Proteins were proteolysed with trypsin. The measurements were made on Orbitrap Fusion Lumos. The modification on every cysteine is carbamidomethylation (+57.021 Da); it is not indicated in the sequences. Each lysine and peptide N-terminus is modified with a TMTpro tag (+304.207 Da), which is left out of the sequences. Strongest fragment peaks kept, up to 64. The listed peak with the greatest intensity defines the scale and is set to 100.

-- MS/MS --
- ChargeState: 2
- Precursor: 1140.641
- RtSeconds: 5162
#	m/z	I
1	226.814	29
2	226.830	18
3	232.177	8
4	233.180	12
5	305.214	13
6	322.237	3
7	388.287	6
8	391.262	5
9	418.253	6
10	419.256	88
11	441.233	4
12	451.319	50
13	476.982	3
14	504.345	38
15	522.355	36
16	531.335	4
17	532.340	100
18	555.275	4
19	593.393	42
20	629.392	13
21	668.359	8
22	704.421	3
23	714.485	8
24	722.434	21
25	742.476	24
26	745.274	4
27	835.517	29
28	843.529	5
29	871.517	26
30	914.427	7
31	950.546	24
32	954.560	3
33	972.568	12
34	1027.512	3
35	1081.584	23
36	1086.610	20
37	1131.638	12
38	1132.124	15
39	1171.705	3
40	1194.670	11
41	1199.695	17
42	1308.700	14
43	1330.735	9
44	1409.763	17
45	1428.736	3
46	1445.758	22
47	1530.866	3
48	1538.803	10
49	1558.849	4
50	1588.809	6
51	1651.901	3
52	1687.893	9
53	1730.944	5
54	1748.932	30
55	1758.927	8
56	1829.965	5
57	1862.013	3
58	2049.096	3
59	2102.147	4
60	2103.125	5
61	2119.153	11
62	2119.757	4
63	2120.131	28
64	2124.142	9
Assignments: {"b2": 532.34, "b1": 419.26, "y1": 451.32, "y3": 593.39, "a2": 504.35, "y2": 522.36, "y13": 1748.93, "y5": 835.52, "b5": 871.52, "b4": 742.48, "y6": 950.55, "y7": 1081.58, "b10": 1445.76, "y4": 722.43, "b7": 1086.61, "b8": 1199.70, "y10": 1409.76, "prec-NH3^2": 1132.12, "y9": 1308.70, "b3": 629.39, "intact tag": 305.21, "prec-H2O^2": 1131.64, "b6": 972.57, "y8": 1194.67, "y11": 1538.80, "b12": 1687.89, "b9": 1330.74, "a4": 714.49, "b13": 1758.93, "int PIETNI": 668.36, "a1": 391.26, "y13-H2O": 1730.94, "a5": 843.53, "b14": 1829.97, "b11": 1558.85, "int PIETN": 555.28, "int PIET": 441.23, "y12": 1651.90, "y14": 1862.01, "b6-H2O": 954.56, "a8": 1171.71, "y4-H2O": 704.42, "b10-NH3": 1428.74}
ID: NLPIETNIMDLEAAK, almost certain, 99%
Modified residues: only the fixed ones; Formula: C88[13C]14H172N20[15N]4O31S; Explained intensity: 82%; Bond coverage: 14 of 14; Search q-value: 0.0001; Residues whose order the peaks leave open: none